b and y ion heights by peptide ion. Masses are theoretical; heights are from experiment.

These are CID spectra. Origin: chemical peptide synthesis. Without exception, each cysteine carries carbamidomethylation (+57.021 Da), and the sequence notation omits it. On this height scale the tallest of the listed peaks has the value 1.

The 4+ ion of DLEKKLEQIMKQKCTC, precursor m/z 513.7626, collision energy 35
179.048:0.44 <y1>
205.455:0.01 <b5+++>
229.118:0.27 <b2>
243.150:0.06 <b6+++>
280.096:0.11 <y2>
286.164:0.02 <b7+++>
307.679:0.02 <b5++>
319.143:0.01 <y7+++>
348.644:0.11 <y5++>
358.161:0.09 <b3>
364.221:0.05 <b6++>
399.524:0.04 <y9+++>
410.225:0.03 <b10+++>
412.691:0.12 <y6++>
428.742:0.09 <b7++>
440.127:0.13 <y3>
442.539:0.08 <y10+++>
478.212:0.36 <y7++>
480.233:0.34 <y11+++>
522.932:0.11 <y12+++>
534.754:0.29 <y8++>
538.308:0.12 <b13+++>
549.314:0.18 <b9++>
565.630:1.00 <y13+++>
568.222:0.29 <y4>
591.651:0.26 <b14+++>
598.783:0.24 <y9++>
614.351:0.31 <b5>
614.834:0.31 <b10++>
646.339:0.22 <y15+++>
663.304:0.33 <y10++>
678.881:0.28 <b11++>
696.280:0.21 <y5>
719.846:0.27 <y11++>
727.435:0.06 <b6>
742.911:0.05 <b12++>
783.894:0.45 <y12++>
806.958:0.06 <b13++>
824.375:0.17 <y6>
856.477:0.04 <b7>
886.974:0.01 <b14++>
912.462:0.01 <y14++>
937.497:0.01 <b15++>
955.416:0.05 <y7>
984.536:0.03 <b8>
1068.500:0.01 <y8>
1097.620:0.02 <b9>
1196.558:0.01 <y9>
1228.661:0.02 <b10>
1325.601:0.01 <y10>
1356.755:0.01 <b11>

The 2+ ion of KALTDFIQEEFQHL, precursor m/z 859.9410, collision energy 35
269.161:0.13 <y2>
313.223:0.04 <b3>
395.229:0.01 <b7++>
397.219:0.03 <y3>
414.271:0.04 <b4>
459.258:0.01 <b8++>
522.261:0.01 <y8++>
523.779:0.01 <b9++>
529.298:0.22 <b5>
544.288:0.16 <y4>
588.301:0.02 <b10++>
653.309:0.01 <y10++>
673.330:0.18 <y5>
676.366:0.13 <b6>
725.864:0.02 <b12++>
760.375:0.02 <y12++>
789.451:0.31 <b7>
794.394:1.00 <b13++>
795.894:0.05 <y13++>
802.373:0.24 <y6>
917.509:0.16 <b8>
930.432:0.23 <y7>
1043.516:0.28 <y8>
1046.552:0.19 <b9>
1175.594:0.28 <b10>
1190.584:0.44 <y9>
1305.611:0.22 <y10>
1322.663:0.16 <b11>
1406.659:0.23 <y11>
1450.721:0.49 <b12>
1519.743:0.12 <y12>
1587.780:0.01 <b13>
1590.780:0.10 <y13>

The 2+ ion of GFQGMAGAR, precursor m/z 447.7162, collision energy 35
175.119:0.07 <y1>
205.097:0.17 <b2>
246.156:0.05 <y2>
253.131:0.01 <y5++>
303.178:0.33 <y3>
333.156:0.33 <b3>
345.671:0.89 <y7++>
374.215:0.32 <y4>
390.177:0.17 <b4>
419.205:0.15 <y8++>
505.255:0.15 <y5>
521.218:0.19 <b5>
562.277:1.00 <y6>
592.255:0.19 <b6>
649.276:0.05 <b7>
690.335:0.33 <y7>
720.313:0.07 <b8>

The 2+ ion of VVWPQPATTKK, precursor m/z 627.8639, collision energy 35
199.144:0.03 <b2>
275.208:0.02 <y2>
323.200:0.01 <y6++>
376.255:0.03 <y3>
385.223:0.06 <b3>
387.229:0.02 <y7++>
435.756:0.13 <y8++>
477.303:0.02 <y4>
482.276:0.02 <b4>
528.795:1.00 <y9++>
548.340:0.02 <y5>
554.811:0.04 <b10++>
578.330:0.05 <y10++>
610.335:0.19 <b5>
645.393:0.11 <y6>
773.452:0.03 <y7>
778.425:0.02 <b7>
870.504:0.79 <y8>
879.472:0.02 <b8>
980.520:0.02 <b9>
1056.584:0.13 <y9>
1108.615:0.01 <b10>
1155.652:0.01 <y10>

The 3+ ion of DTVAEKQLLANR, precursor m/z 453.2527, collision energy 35
145.085:0.01 <y2++>
175.119:0.02 <y1>
217.082:0.19 <b2>
237.145:0.14 <y4++>
289.162:0.11 <y2>
293.687:0.09 <y5++>
316.150:0.12 <b3>
357.716:0.03 <y6++>
360.199:0.91 <y3>
386.695:0.28 <b7++>
387.187:0.28 <b4>
421.764:0.07 <y7++>
473.283:0.57 <y4>
486.285:0.27 <y8++>
499.779:0.69 <b9++>
516.230:0.07 <b5>
521.804:0.83 <y9++>
535.298:0.10 <b10++>
571.338:1.00 <y10++>
586.367:0.20 <y5>
592.320:0.04 <b11++>
621.862:0.04 <y11++>
644.325:0.04 <b6>
714.426:0.01 <y6>
772.384:0.14 <b7>
842.521:0.01 <y7>
885.468:0.12 <b8>
998.552:0.01 <b9>

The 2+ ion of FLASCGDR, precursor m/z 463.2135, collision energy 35
175.119:0.01 <y1>
254.103:0.01 <y4++>
261.160:0.37 <b2>
290.146:0.01 <y2>
297.619:0.01 <y5++>
332.197:0.10 <b3>
333.137:0.04 <y6++>
347.167:0.04 <y3>
389.679:0.02 <y7++>
419.229:0.03 <b4>
507.198:0.07 <y4>
579.260:0.02 <b5>
594.230:0.22 <y5>
636.281:0.01 <b6>
665.267:1.00 <y6>
751.308:0.01 <b7>
778.351:0.03 <y7>

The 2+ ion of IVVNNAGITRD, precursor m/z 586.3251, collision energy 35
213.160:0.27 <b2>
281.153:0.01 <y5++>
290.146:0.09 <y2>
312.228:0.09 <b3>
316.672:0.01 <y6++>
391.194:0.45 <y3>
426.271:0.08 <b4>
430.715:0.03 <y8++>
480.249:0.68 <y9++>
504.278:0.11 <y4>
519.806:0.48 <b10++>
529.783:0.21 <y10++>
540.314:0.15 <b5>
561.299:0.58 <y5>
611.351:0.10 <b6>
632.336:0.45 <y6>
668.373:0.07 <b7>
746.379:0.30 <y7>
781.457:0.13 <b8>
860.422:0.55 <y8>
882.504:0.05 <b9>
959.490:1.00 <y9>
1038.605:0.01 <b10>
1058.559:0.02 <y10>

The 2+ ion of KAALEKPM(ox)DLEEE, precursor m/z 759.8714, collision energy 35
271.176:0.03 <b3>
277.103:0.04 <y2>
321.203:0.01 <b6++>
369.729:0.02 <b7++>
384.261:0.14 <b4>
406.146:0.02 <y3>
443.247:0.01 <b8++>
500.760:0.07 <b9++>
503.724:0.01 <y8++>
513.303:0.41 <b5>
519.230:0.08 <y4>
557.302:0.12 <b10++>
621.824:0.54 <b11++>
634.257:0.03 <y5>
641.398:0.56 <b6>
660.305:0.01 <y11++>
686.345:1.00 <b12++>
695.824:0.11 <y12++>
738.451:0.04 <b7>
781.292:0.01 <y6>
878.345:0.56 <y7>
885.486:0.12 <b8>
1000.513:0.23 <b9>
1006.440:0.30 <y8>
1113.597:0.23 <b10>
1135.482:0.18 <y9>
1242.640:0.20 <b11>
1248.566:0.09 <y10>
1319.604:0.16 <y11>
1371.682:0.01 <b12>
1390.641:0.19 <y12>

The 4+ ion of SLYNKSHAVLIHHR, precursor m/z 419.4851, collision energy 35
156.593:0.01 <y2++>
175.119:0.03 <y1>
188.112:0.01 <y4+++>
201.123:0.07 <b2>
225.122:0.02 <y3++>
277.477:0.01 <b7+++>
281.664:0.01 <y4++>
301.156:0.01 <b8+++>
312.178:0.04 <y2>
328.195:0.01 <y8+++>
334.179:0.01 <b9+++>
338.206:0.02 <y5++>
347.182:0.01 <b6++>
357.205:0.01 <y9+++>
364.187:0.01 <b3>
387.740:0.03 <y6++>
399.904:0.02 <y10+++>
409.568:0.01 <b11+++>
423.259:0.01 <y7++>
449.237:0.06 <y3>
451.230:0.01 <b8++>
455.254:0.02 <b12+++>
478.230:0.01 <b4>
492.272:1.00 <y12+++>
500.941:0.05 <b13+++>
529.967:0.04 <y13+++>
535.304:0.04 <y9++>
557.306:0.02 <b10++>
562.321:0.02 <y4>
599.352:0.05 <y10++>
606.325:0.01 <b5>
613.848:0.01 <b11++>
656.373:0.02 <y11++>
675.405:0.03 <y5>
682.378:0.03 <b12++>
693.357:0.01 <b6>
774.473:0.01 <y6>
845.510:0.01 <y7>
982.569:0.01 <y8>
1000.521:0.01 <b9>
1226.689:0.01 <b11>

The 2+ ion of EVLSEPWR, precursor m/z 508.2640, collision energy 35
175.119:0.03 <y1>
229.118:0.08 <b2>
294.150:0.01 <y4++>
337.666:0.01 <y5++>
342.202:0.04 <b3>
361.198:0.05 <y2>
394.208:0.23 <y6++>
429.234:0.02 <b4>
443.743:0.01 <y7++>
458.251:1.00 <y3>
558.277:0.04 <b5>
587.294:0.34 <y4>
655.330:0.01 <b6>
674.326:0.47 <y5>
787.410:0.23 <y6>
841.409:0.01 <b7>
886.478:0.01 <y7>

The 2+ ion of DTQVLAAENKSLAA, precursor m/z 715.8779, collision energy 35
217.082:0.01 <b2>
274.176:0.01 <y3>
345.140:0.01 <b3>
361.208:0.01 <y4>
402.217:0.01 <y8++>
444.209:0.03 <b4>
489.303:0.01 <y5>
494.277:0.01 <y10++>
535.777:0.02 <b10++>
543.811:0.01 <y11++>
557.293:0.05 <b5>
579.293:0.09 <b11++>
603.346:0.03 <y6>
607.841:0.01 <y12++>
628.330:0.09 <b6>
635.836:0.13 <b12++>
658.364:0.03 <y13++>
671.354:1.00 <b13++>
699.367:0.07 <b7>
732.389:0.04 <y7>
803.426:0.05 <y8>
828.410:0.04 <b8>
874.463:0.05 <y9>
942.453:0.01 <b9>
987.547:0.03 <y10>
1070.548:0.03 <b10>
1086.615:0.01 <y11>
1157.580:0.07 <b11>
1214.674:0.01 <y12>
1270.664:0.13 <b12>
1315.722:0.01 <y13>
1341.701:0.01 <b13>